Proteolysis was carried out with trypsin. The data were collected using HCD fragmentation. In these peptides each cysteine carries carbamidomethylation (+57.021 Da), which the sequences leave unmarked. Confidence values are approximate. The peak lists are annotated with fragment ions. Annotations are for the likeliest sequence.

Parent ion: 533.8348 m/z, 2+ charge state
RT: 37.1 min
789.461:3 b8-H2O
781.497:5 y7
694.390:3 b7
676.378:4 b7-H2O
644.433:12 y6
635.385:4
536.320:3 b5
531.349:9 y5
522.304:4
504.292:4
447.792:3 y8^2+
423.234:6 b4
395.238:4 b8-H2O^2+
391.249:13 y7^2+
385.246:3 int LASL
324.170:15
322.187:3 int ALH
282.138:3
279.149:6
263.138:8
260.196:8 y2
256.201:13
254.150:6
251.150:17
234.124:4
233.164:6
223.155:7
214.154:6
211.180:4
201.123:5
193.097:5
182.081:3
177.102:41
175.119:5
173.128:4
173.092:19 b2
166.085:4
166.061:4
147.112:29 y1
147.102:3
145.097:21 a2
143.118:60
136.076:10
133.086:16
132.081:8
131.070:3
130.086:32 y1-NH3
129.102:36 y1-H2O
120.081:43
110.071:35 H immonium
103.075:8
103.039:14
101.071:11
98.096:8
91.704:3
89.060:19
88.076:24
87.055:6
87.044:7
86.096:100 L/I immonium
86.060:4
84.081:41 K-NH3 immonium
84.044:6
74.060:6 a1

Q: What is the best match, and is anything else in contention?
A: TALHLASLIK (high)

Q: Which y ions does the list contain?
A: y1, y2, y5, y6, y7 and y8.

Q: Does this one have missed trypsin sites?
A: Missed sites: 0.

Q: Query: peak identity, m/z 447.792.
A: At m/z 447.792: y8^2+, corresponding to the last 8 residues (LHLASLIK), charge 2+.